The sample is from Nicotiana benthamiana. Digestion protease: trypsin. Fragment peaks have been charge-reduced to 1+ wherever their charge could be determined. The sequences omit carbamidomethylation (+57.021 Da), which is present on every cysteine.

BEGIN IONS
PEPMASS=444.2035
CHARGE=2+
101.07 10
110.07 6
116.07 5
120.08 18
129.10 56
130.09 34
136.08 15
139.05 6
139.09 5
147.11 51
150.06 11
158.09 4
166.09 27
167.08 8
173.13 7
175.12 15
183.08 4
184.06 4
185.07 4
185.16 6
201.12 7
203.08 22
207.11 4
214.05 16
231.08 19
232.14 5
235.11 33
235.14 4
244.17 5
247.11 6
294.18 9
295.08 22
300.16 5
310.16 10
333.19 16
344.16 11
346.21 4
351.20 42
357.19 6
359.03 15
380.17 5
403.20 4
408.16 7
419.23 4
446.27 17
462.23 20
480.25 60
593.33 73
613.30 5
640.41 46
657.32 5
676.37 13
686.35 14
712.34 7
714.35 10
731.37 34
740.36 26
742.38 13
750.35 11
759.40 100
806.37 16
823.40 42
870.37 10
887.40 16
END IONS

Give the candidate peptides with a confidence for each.
  M(+15.99)M(+15.99)IEGFK [99%]

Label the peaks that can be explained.
mz,ion
120.08,imm(F)
129.10,y1-H2O+
130.09,y1-NH3+
147.11,y1+
231.08,b2-CH4SO+
294.18,y2+
295.08,b2+
300.16,int. IEG
344.16,b3-CH4SO+
351.20,y3+
380.17,a3+
408.16,b3+
462.23,y4-H2O+
480.25,y4+
593.33,y5+
676.37,y6-CH4SO+
740.36,y6+
887.40,parent+